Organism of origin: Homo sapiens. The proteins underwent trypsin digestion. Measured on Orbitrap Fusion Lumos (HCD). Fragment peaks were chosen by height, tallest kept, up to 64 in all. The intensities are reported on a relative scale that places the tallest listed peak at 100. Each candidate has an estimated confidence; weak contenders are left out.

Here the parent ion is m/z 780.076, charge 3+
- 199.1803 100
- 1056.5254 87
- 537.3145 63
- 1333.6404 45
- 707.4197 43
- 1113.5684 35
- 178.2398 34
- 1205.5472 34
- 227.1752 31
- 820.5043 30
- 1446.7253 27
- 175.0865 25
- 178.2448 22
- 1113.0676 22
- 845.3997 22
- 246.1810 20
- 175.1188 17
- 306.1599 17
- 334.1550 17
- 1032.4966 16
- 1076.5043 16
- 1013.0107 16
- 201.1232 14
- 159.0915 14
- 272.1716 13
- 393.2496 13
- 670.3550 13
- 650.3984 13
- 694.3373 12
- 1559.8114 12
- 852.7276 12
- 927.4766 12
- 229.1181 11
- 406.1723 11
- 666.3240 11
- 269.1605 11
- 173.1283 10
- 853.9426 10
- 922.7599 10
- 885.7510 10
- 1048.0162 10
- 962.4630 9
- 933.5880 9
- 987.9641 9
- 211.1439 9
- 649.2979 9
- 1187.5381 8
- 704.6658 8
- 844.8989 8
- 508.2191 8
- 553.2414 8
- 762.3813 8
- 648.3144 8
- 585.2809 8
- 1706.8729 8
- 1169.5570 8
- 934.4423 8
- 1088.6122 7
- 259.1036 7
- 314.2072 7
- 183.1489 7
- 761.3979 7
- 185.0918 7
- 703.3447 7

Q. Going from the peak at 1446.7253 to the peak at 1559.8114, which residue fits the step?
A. Here the gap is 113.0861, a match for leucine or isoleucine (L/I) with its residue mass of 113.0841.

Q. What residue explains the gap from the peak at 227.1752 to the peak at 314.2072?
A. The spacing of 87.0320 matches serine (S), whose residue mass is 87.0320.

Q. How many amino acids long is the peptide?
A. 19 residues long.

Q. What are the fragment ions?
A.
- y2 +VK, 246.18
- y3 +F, 393.25
- y5 +NY, 670.36
- y7 +YE, 962.46
- y8 +N, 1076.50
- y9 +E, 1205.55
- y10 +K, 1333.64
- y11 +L, 1446.73
- y12 +L, 1559.81
- y13 +F, 1706.87
- y13^2+, 853.94
- y14^2+ +F, 927.48
- y16^2+ +GN, 1013.01
- y17^2+ +S, 1056.53
- y18^2+ +L, 1113.07
- b2 +IL, 227.18
- b3 +S, 314.21
- y9-18, 1187.54
- y17-17^2+, 1048.02
- b7-18, 761.40
- b7-17, 762.38
- a2, 199.18
- int LS-28, 173.13
- int LS, 201.12
- int SGN, 259.10
- int SGNF, 406.17
- y18^2+ M+1, 1113.57

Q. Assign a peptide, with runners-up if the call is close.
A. ILSGNFFLLKENYENYFVK
Chance of being right: 0.99
Other possibilities: -

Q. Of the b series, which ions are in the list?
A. b2 and b3.